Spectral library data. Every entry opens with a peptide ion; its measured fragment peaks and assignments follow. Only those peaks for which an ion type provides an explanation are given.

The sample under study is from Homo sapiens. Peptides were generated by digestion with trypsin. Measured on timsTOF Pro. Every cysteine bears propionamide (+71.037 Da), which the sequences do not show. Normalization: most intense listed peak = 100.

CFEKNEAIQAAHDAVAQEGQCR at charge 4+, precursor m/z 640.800
294.128	9	a2
324.131	7	int AHD
349.168	9	y2
387.173	10	y6-H2O^2+
447.197	10	b7^2+
451.166	9	b3
477.225	13	y3
517.222	10	y4-NH3
534.248	100	y4
645.278	14	y5-H2O
663.290	93	y5
707.329	46	b12^2+
764.847	22	b13^2+
765.351	23	b13^2+ M+1
769.348	9	y14-NH3^2+
773.330	32	y6-H2O
774.324	32	y6-NH3
791.349	32	y6
794.351	43	a6
800.367	44	b14^2+
822.347	12	b6
849.901	23	b15^2+
862.385	25	y7
876.362	7	b7-NH3
885.417	14	b16^2+
893.382	26	b7
961.452	7	y8
1006.468	11	b8
Certainty: 0.99

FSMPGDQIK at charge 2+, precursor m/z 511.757
217.100	2	b2-H2O
235.109	2	b2
270.107	3	int PGD
329.182	8	y6^2+
371.232	6	y3-NH3
388.256	3	y3
398.169	38	int PGDQ
414.200	4	int GDQI
503.287	3	y4
560.307	22	y5
639.350	4	y6-H2O
640.334	3	y6-NH3
657.358	100	y6
788.399	16	y7
875.429	13	y8
Certainty: 0.99

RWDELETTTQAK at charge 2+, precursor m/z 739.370
218.150	18	y2
343.186	15	b2
415.201	15	b6^2+
447.258	18	y4
458.214	53	b3
507.243	29	b8-H2O^2+
548.305	33	y5
557.763	25	b9-H2O^2+
558.266	34	b9-H2O^2+ M+1
587.259	35	b4
622.291	29	b10-NH3^2+
666.308	11	b11^2+
700.345	65	b5
730.369	21	prec-H2O^2+
730.855	100	prec-NH3^2+
778.394	11	y7
829.383	58	b6
891.477	11	y8
902.436	12	a7
912.414	34	b7-H2O
930.432	46	b7
1020.520	28	y9
1031.479	59	b8
1114.508	10	b9-H2O
1132.534	21	b9
1260.588	13	b10
1331.621	19	b11
Certainty: 0.99

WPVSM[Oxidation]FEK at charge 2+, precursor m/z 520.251
258.146	5	y2-H2O
276.155	3	y2
277.117	2	y4-NH3^2+
382.143	4	int SM[Oxidation]F
383.214	3	b3
395.211	6	y7-CH4SO^2+
423.228	21	y3
427.211	24	y7^2+
431.196	7	int PVSM[Oxidation]
506.266	8	y4-CH4SO
511.188	4	int SM[Oxidation]FE
511.738	8	prec-NH3^2+
570.261	10	y4
578.267	8	int PVSM[Oxidation]F
593.296	46	y5-CH4SO
657.292	68	y5
692.362	39	y6-CH4SO
707.309	18	int PVSM[Oxidation]FE
738.351	5	y6-H2O
756.361	43	y6
789.414	100	y7-CH4SO
835.405	10	y7-H2O
853.411	94	y7
Certainty: 0.99